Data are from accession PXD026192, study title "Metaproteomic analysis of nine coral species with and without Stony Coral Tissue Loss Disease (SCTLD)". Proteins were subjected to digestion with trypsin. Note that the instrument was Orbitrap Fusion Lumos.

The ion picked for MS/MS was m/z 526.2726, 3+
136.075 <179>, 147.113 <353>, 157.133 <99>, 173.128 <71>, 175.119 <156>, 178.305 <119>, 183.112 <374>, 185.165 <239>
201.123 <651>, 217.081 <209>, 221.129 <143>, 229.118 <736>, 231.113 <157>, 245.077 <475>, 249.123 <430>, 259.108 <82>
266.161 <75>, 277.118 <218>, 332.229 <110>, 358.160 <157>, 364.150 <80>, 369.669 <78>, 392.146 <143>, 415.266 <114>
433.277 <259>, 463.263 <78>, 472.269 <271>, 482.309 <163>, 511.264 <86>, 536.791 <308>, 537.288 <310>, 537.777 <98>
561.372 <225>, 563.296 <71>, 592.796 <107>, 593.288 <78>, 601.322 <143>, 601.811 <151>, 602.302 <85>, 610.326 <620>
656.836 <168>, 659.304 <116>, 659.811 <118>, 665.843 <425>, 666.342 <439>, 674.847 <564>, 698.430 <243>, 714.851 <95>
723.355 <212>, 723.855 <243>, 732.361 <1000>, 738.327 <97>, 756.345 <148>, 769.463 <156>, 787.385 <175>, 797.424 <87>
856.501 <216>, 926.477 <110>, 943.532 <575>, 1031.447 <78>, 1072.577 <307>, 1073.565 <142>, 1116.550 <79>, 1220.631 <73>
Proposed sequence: LDEFESSAHKTGKK [0.99]
PTMs: none
Chemical formula: C68H109N19O24
Theoretical neutral mass: 1575.7893 Da
Precursor error: +4.2 ppm
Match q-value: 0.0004
Annotation: y13++ at 732.361, b2 at 229.118, a2 at 201.123, y11++ at 610.326, y9 at 943.532, y12++ at 674.847, internal-DE at 245.077, y12-H2O++ M+1 at 666.342, internal-EF-CO at 249.123, y12-H2O++ at 665.843, y1 at 147.113, y10++ M+1 at 537.288, y10++ at 536.791, y10 at 1072.577, y9++ at 472.269, y4 at 433.277, y6 at 698.430, y13-H2O++ M+1 at 723.855, y5 at 561.372, internal-EF at 277.118, y8 at 856.501, y13-H2O++ at 723.355, internal-ES at 217.081, b3 at 358.160, y7 at 769.463, y11-NH3++ at 601.811, y11-H2O++ at 601.322, internal-DEF at 392.146, y4-H2O at 415.266, y3 at 332.229, internal-EF-H2O at 259.108, internal-FES at 364.150, y9-H2O++ at 463.263, internal-HK at 266.161